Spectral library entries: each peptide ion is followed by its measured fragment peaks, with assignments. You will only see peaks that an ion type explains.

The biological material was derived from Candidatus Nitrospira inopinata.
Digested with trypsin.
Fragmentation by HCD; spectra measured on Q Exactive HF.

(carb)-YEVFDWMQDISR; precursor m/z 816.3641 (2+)
120.0813  373 <imm. F>
136.0761  357 <imm. Y>
158.0929  49 <y1-NH3>
159.0923  100 <imm. W>
173.1288  48 <internal IS-CO>
175.1195  325 <y1>
179.0820  770 <a1>
201.1239  112 <internal IS>
207.0770  876 <b1>
229.1185  70 <internal EV>
245.1282  43 <y2-NH3>
262.1517  233 <y2>
263.1037  48 <internal FD>
336.1197  999 <b2>
362.1707  57 <internal VFD>
375.2356  272 <y3>
435.1883  255 <b3>
490.2634  186 <y4>
601.2947  43 <y5-NH3>
618.3220  209 <y5>
749.3620  404 <y6>
935.4417  598 <y7>
1050.4694  621 <y8>
1197.5387  814 <y9>
1296.6061  192 <y10>
1425.6581  48 <y11>
Probability correct: 90%

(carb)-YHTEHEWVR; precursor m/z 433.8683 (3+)
102.0556  109 <imm. E>
110.0719  999 <imm. H>
112.0876  38 <imm. R-NH3>
136.0761  502 <imm. Y>
158.0927  57 <y1-NH3>
159.0917  63 <imm. W>
175.1194  420 <y1>
179.0819  216 <a1>
221.1037  26 <internal HT-H2O>
222.1243  24 <y3-NH3^2>
239.1144  144 <internal HT>
249.0993  28 <internal EH-H2O>
257.1616  39 <y2-NH3>
267.1094  42 <internal EH>
274.1880  118 <y2>
344.1364  48 <b2>
350.1472  22 <internal HTE-H2O>
363.6883  214 <y5^2>
365.1777  200 <y8^3>
368.1564  49 <internal HTE>
419.2051  33 <y6-H2O^2>
428.1938  49 <parent-NH3^3>
460.2675  358 <y3>
469.7300  26 <y7-H2O^2>
478.7339  118 <y7^2>
505.2166  24 <internal HTEH>
538.2587  118 <y8-H2O^2>
547.2638  68 <y8^2>
556.2163  38 <b4-H2O>
571.2964  40 <y4-H2O>
574.2286  38 <b4>
589.3102  350 <y4>
726.3696  125 <y5>
855.4105  74 <y6>
956.4587  68 <y7>
Probability correct: 90%

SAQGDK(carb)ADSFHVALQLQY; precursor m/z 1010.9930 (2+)
159.0767  332 <b2>
182.0821  158 <y1>
287.1355  232 <b3>
292.1298  999 <y2-H2O>
293.1139  835 <y2-NH3>
301.1150  277 <internal QGD>
310.1403  398 <y2>
313.1877  338 <internal ALQ>
327.1308  93 <b4-NH3>
344.1568  141 <b4>
355.2345  99 <internal LQL>
370.2084  147 <internal QLQ>
406.1982  109 <y3-NH3>
423.2245  188 <y3>
426.2722  100 <internal ALQL>
459.1816  157 <b5>
594.2565  191 <b11^2>
643.7952  144 <b12^2>
679.3102  214 <b13^2>
735.8520  100 <b14^2>
799.8843  151 <b15^2>
856.4293  101 <b16^2>
1001.9750  369 <parent-H2O^2>
1187.5100  116 <b11>
1286.5792  147 <b12>
1320.6578  111 <y11>
1340.5854  139 <b13-NH3>
1357.6127  120 <b13>
1391.6954  162 <y12>
1453.6736  178 <b14-NH3>
1470.7004  163 <b14>
1581.7354  171 <b15-NH3>
1598.7532  97 <b15>
1694.8068  94 <b16-NH3>
Probability correct: 90%